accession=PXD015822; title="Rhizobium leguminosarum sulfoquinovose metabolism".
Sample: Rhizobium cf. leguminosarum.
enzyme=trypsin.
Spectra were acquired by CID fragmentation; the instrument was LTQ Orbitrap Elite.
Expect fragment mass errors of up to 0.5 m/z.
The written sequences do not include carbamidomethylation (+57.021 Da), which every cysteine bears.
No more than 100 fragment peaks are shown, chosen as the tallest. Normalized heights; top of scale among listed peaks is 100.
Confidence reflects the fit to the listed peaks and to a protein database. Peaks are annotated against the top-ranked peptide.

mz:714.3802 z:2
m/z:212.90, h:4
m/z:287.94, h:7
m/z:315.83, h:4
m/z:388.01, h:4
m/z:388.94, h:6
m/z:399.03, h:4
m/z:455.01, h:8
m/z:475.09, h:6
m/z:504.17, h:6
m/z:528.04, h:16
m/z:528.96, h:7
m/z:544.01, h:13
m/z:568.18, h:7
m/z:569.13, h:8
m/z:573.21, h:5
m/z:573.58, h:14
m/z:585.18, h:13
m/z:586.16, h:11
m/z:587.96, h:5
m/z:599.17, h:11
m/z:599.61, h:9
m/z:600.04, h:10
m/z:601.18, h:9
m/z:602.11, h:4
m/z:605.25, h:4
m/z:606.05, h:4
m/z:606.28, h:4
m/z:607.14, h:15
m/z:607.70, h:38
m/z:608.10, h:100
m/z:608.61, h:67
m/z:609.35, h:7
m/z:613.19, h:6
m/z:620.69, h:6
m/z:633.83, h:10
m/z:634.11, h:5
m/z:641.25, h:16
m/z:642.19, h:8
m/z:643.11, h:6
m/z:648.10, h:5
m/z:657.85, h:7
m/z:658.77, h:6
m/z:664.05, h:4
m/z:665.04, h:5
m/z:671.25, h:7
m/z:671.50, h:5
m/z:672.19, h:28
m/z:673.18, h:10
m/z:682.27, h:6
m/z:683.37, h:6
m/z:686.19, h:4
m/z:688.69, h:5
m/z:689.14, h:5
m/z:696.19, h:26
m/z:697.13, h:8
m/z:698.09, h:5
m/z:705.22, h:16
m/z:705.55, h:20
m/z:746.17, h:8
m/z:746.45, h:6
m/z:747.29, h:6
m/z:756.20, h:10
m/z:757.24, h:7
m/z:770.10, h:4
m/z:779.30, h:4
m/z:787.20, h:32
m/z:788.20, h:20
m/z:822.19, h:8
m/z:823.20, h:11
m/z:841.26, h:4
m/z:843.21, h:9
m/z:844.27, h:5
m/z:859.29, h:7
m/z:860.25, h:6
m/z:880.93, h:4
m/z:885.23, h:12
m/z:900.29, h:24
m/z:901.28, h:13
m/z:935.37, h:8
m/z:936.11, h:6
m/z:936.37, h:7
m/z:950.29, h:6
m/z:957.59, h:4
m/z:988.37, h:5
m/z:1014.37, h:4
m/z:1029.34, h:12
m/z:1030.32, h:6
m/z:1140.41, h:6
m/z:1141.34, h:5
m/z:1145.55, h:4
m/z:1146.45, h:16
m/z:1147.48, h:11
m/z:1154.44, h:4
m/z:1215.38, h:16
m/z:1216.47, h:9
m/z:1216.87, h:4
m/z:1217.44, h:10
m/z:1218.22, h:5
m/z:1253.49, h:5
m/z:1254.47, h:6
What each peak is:
287.94	y(2)
585.18	y(5)
672.19	y(6)
787.20	y(7)
900.29	y(8)
1029.34	y(9)
1215.38	y(10)
608.10	y(10)^2
212.90	b(2)
528.04	b(4)
641.25	b(5)
756.20	b(6)
843.21	b(7)
1140.41	b(10)
1253.49	b(11)
568.18	y(5)-NH3
599.17	y(10)-H2O^2
613.19	a(5)
705.55	prec-H2O^2
528.96	b(4) isotope
642.19	b(5) isotope
673.18	y(6) isotope
788.20	y(7) isotope
844.27	b(7) isotope
901.28	y(8) isotope
1030.32	y(9) isotope
1141.34	b(10) isotope
1216.47	y(10) isotope
Suggested sequence: IVWELDSPAEIR
Match confidence: high
Precursor error: +0.2 ppm
Backbone bonds with an ion: 8 of 11
Neutral mass: 1426.746 Da
Stretches of unproven order: I1-V2, P8-E10